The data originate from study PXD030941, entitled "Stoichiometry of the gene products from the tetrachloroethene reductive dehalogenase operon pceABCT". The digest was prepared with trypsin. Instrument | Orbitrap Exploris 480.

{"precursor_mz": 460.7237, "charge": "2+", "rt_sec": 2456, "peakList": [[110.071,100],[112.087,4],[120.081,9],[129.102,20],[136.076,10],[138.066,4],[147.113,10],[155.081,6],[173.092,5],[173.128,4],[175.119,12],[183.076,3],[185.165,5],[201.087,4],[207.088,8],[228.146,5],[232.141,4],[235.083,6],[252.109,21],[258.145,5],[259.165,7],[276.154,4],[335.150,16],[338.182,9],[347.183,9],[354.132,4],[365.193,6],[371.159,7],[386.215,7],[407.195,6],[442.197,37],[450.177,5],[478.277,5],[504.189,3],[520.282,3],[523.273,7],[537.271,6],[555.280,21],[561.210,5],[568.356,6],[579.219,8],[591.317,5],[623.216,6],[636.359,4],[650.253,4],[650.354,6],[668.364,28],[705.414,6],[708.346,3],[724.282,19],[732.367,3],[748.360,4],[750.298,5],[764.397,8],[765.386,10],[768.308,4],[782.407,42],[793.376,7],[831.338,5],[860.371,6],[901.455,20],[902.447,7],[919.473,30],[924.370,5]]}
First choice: EAEALMEK
Est. probability: 90%
Precursor error: +0.8 ppm
Bonds covered: 6 of 7
Neutral mass: 919.433 Da
Order taken from the database: E1-A2
Fragment matches: y(1) 147.113; y(2) 276.154; y(3) 407.195; y(4) 520.282; y(5) 591.317; b(2) 201.087; y(1)-H2O 129.102; y(2)-H2O 258.145; b(2)-H2O 183.076; a(2) 173.092